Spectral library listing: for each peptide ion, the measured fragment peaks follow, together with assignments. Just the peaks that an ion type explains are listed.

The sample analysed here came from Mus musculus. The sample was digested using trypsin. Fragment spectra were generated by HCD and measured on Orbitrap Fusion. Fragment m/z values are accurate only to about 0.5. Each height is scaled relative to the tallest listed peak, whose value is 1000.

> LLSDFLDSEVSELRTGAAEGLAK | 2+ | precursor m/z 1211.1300
129.10: 646 <y1-H2O>
147.12: 534 <y1>
218.17: 397 <y2>
227.14: 366 <b2>
388.23: 593 <y4>
576.33: 396 <b5>
689.35: 516 <b6>
804.48: 405 <b7>
809.61: 836 <y16(2+)>
891.45: 426 <b8>
973.46: 365 <y10>
1202.48: 1000 <p-H2O(2+)>
1302.72: 511 <y13>
1303.70: 357 <y13 M+1>
1401.78: 311 <y14>
Estimated probability: 99%

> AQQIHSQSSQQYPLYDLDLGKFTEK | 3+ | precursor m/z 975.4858
129.15: 258 <y1-H2O>
136.11: 567 <imm. Y>
147.15: 179 <y1>
200.17: 322 <b2>
328.19: 332 <b3>
377.20: 146 <y3>
524.34: 232 <y4>
548.22: 306 <b10(2+)>
578.35: 296 <b5>
612.32: 672 <b11(2+)>
665.42: 303 <b6>
694.02: 560 <b12(2+)>
709.40: 387 <y6>
769.93: 1000 <y13(2+)>
793.45: 278 <b7>
822.50: 380 <y7>
823.52: 181 <y7 M+1>
851.71: 529 <y14(2+)>
880.64: 486 <b15(2+)>
937.52: 377 <y8>
967.37: 351 <b9>
969.88: 359 <p-H2O(3+)>
1050.62: 294 <y9>
1051.59: 225 <y9 M+1>
1077.58: 190 <b10-H2O>
1078.55: 249 <b10-NH3>
1095.53: 477 <b10>
1096.62: 246 <b10 M+1>
1165.66: 567 <y10>
1166.62: 389 <y10 M+1>
1174.32: 167 <y20(2+)>
1223.61: 537 <b11>
1224.62: 410 <b11 M+1>
1242.88: 380 <y21(2+)>
1328.71: 537 <y11>
1329.73: 410 <y11 M+1>
1386.65: 633 <b12>
1387.66: 420 <b12 M+1>
1538.86: 354 <y13>
1539.85: 325 <y13 M+1>
Estimated probability: 99%

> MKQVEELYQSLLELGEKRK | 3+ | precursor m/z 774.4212
129.10: 1000 <y1-H2O>
136.08: 303 <imm. Y>
147.09: 219 <y1>
260.16: 252 <b2>
370.11: 109 <b3-H2O>
371.14: 111 <b3-NH3>
388.12: 187 <b3>
430.12: 129 <b7(2+) or y7(2+)>
431.30: 142 <y3>
487.23: 204 <b4>
732.15: 344 <b12(2+)>
768.81: 998 <p-H2O(3+)>
853.62: 383 <y14(2+)>
859.42: 333 <y7>
918.18: 562 <y15(2+)>
967.84: 614 <y16(2+)>
1031.77: 709 <y17(2+)>
1172.75: 140 <y10>
Estimated probability: 99%